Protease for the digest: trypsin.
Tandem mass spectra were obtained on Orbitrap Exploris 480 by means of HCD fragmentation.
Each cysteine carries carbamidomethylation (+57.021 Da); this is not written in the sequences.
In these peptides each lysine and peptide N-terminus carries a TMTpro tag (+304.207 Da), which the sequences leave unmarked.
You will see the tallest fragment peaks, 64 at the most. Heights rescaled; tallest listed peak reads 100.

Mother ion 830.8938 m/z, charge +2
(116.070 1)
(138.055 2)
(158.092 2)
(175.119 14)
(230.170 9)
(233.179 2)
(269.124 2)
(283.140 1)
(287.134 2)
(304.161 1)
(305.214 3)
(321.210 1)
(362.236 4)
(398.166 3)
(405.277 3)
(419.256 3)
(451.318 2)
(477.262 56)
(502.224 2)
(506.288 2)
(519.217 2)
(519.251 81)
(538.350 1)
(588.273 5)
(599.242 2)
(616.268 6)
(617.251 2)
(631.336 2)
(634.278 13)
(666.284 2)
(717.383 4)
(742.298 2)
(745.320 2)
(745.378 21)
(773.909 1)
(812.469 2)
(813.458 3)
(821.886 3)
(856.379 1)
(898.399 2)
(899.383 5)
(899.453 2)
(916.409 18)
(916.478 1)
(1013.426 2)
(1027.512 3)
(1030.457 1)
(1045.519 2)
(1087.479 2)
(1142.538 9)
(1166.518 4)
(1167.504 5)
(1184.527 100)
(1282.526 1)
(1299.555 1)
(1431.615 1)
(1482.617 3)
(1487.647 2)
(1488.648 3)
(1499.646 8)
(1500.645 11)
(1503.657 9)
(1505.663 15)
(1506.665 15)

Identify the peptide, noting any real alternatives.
{"GDPGNPGQDSQER": "99%"}

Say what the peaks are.
158.092,y1-NH3+
175.119,y1+
269.124,int PGN
283.140,int PGQ
287.134,y2-NH3+
304.161,y2+
305.214,intact tag
362.236,b1+
398.166,int PGQD
477.262,b2+
502.224,y4-NH3+
519.251,y4+
616.268,y5-H2O+
617.251,y5-NH3+
631.336,b4+
634.278,y5+
717.383,a5+
745.378,b5+
821.886,prec-H2O++
898.399,y8-H2O+
899.383,y8-NH3+
899.453,b7+
916.409,y8+
1013.426,y9-NH3+
1027.512,b8+
1030.457,y9+
1087.479,y10+
1142.538,b9+
1166.518,y11-H2O+
1167.504,y11-NH3+
1184.527,y11+
1282.526,y12-NH3+
1299.555,y12+

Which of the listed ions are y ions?
y1, y2, y4, y5, y8, y9, y10, y11 and y12.

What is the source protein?
Collagen alpha-3(VI) chain (COL6A3, P12111), residues 2155 to 2167.

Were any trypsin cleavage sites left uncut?
No missed sites.